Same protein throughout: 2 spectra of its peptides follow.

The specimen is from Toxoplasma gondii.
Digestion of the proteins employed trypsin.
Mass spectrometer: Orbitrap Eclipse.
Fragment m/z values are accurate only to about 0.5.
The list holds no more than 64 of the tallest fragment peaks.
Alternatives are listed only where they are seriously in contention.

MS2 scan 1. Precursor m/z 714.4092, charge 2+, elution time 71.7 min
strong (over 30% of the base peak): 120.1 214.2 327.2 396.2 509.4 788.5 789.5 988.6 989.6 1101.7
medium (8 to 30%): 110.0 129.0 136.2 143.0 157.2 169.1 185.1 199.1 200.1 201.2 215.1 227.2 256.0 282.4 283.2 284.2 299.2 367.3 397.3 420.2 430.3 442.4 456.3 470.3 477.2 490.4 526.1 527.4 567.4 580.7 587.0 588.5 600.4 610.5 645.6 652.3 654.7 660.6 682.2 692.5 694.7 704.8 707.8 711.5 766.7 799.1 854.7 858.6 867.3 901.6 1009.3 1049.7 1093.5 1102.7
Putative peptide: AAALLSLPVDGSVSK 0.99
Fragment annotation:
y4+: 420.2
y5+ +G: 477.2
y8+ +PVD: 788.5
y9+ +L: 901.6
y10+ +S: 988.6
y11+ +L: 1101.7
b2+ +AA: 143.0
b3+ +A: 214.2
b4+ +L: 327.2
b6+ +LS: 527.4
b6-H2O+: 509.4
a4+: 299.2
y8+ 13C: 789.5
y10+ 13C: 989.6
y11+ 13C: 1102.7

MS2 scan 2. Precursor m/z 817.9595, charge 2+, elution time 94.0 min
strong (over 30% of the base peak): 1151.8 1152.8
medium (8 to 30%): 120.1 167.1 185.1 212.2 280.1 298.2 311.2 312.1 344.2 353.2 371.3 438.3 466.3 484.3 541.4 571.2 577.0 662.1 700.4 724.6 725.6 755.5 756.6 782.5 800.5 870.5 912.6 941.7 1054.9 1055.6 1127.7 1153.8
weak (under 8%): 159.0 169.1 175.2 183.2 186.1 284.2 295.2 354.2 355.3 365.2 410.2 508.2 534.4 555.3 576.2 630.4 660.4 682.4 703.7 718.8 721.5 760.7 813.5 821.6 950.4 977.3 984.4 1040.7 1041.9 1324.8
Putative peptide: DAPSLPLADTLGLPVR 0.99
Fragment annotation:
y1+ +R: 175.2
y5+: 541.4
y7+ +TL: 755.5
y8+ +D: 870.5
y9+ +A: 941.7
y10+ +L: 1054.9
y11+ +P: 1151.8
y15++: 760.7
b3+ +DAP: 284.2
b2-H2O+: 169.1
b4-H2O+: 353.2
a2+: 159.0
y3+ or b4+: 371.3
b5-H2O+ or y4-H2O+: 466.3
b5+ or y4+: 484.3
b4-H2O+ 13C: 354.2
y11+ 13C: 1152.8

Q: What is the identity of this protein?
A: HECT-domain (Ubiquitin-transferase) domain-containing protein (TGME49_280660, S8GMU2).